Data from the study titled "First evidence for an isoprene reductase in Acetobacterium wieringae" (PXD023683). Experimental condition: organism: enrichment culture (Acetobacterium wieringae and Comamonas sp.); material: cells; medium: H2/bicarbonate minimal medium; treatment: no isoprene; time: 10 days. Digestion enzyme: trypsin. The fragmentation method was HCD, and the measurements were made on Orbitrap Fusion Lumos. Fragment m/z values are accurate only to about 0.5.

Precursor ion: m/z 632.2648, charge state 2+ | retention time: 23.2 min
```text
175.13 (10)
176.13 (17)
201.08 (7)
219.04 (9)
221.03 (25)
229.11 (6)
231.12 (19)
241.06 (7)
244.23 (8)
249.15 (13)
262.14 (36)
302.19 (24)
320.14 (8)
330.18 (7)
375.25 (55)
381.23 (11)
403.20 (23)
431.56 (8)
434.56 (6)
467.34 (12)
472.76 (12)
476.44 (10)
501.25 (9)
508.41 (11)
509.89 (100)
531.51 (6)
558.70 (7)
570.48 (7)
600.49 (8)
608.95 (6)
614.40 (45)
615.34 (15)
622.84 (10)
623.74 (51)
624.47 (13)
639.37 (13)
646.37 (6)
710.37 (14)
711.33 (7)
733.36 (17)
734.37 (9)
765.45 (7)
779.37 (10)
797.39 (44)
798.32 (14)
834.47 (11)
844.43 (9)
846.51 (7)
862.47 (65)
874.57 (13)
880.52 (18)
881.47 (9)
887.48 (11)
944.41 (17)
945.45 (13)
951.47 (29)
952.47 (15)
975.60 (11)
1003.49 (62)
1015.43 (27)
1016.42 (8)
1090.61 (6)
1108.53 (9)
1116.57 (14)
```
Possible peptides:
* FTAM[+15.9949]SAEEM[+15.9949]SK: 0.99
Monoisotopic mass: 1262.5159 Da; Precursor mass error: -0.7 ppm; Matched intensity: 31%; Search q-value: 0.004
Peaks accounted for: 623.74 parent-H2O^2, 797.39 y7, 1015.43 y9, 302.19 b3-H2O, 231.12 b2-H2O, 944.41 y8, 710.37 y6, 798.32 y7 iso1, 1116.57 y10, 639.37 y5, 945.45 y8 iso1, 249.15 b2, 467.34 b4, 472.76 y8^2, 508.41 y9^2, 381.23 y3, 779.37 y7-H2O, 320.14 b3 or y5^2, 1016.42 y9 iso1, 711.33 y6 iso1, 558.70 y10^2